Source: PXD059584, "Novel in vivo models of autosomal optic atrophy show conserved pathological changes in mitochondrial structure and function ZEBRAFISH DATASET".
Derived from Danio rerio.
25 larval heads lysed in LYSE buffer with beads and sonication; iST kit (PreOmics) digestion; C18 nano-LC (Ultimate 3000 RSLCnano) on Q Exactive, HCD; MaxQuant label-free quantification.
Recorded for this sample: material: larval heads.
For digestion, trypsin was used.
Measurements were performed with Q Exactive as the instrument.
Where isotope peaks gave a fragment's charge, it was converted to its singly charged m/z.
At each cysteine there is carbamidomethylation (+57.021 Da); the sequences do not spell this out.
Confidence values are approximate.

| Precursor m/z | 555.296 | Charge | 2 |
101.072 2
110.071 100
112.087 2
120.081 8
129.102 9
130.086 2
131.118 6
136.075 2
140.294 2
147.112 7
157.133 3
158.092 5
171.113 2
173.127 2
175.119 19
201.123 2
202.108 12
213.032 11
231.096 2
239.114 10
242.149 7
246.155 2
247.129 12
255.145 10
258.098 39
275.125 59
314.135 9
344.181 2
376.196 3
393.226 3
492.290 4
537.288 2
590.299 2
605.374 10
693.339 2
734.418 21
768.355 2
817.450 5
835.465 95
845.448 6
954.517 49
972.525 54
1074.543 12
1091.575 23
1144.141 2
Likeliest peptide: HHTEIVFAR (99%)
Formula: C50H76N16O13; Calculated mass: 1108.5778 Da; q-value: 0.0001; Neutral mass: 1108.577 Da; Order not fixed by the main ion series: none
Peak labels: y1 (175.119), y2 (246.155), y3 (393.226), y4 (492.290), y5 (605.374), y6 (734.418), y7 (835.465), y8 (972.525), b2 (275.125), y1-NH3 (158.092), y3-NH3 (376.196), y7-H2O (817.450), y8-H2O (954.517), a2 (247.129), int. TE (231.096), int. HT (239.114), int. TEI (344.181), imm. H (110.071), imm. R-NH3 (112.087), imm. F (120.081)